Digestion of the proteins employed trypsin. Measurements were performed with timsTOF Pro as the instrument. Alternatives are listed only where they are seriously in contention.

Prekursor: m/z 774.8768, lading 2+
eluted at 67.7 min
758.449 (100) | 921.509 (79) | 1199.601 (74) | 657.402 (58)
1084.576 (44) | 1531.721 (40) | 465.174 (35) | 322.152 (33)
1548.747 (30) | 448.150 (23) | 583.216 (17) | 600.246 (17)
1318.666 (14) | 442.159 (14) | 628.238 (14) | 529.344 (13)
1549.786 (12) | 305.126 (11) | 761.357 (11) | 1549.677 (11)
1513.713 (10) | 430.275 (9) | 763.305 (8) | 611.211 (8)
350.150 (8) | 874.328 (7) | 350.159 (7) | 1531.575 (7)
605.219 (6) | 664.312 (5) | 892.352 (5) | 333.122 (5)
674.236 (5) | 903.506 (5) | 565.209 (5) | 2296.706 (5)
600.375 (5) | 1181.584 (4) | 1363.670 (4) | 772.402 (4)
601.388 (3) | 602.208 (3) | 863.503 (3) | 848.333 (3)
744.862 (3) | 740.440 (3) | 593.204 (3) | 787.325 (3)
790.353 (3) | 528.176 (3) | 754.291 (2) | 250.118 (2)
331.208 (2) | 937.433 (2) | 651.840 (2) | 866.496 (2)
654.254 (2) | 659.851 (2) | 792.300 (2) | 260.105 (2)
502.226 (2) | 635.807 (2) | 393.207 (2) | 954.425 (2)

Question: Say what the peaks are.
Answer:
758.449 y8
921.509 y9
1199.601 y11
657.402 y7
1084.576 y10
465.174 b3
322.152 a2
1548.747 prec
600.246 a4
442.159 int(YDY)
628.238 b4
529.344 y5
430.275 y4
350.150 b2
605.219 int(YDYY)
892.352 b6
903.506 y9-H2O
600.375 y6
1181.584 y11-H2O
740.440 y8-H2O
331.208 y3

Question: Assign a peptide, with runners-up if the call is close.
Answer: WYDYYTGAVVGVR
Match confidence: 0.99

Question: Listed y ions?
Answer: y3, y4, y5, y6, y7, y8, y9, y10 and y11.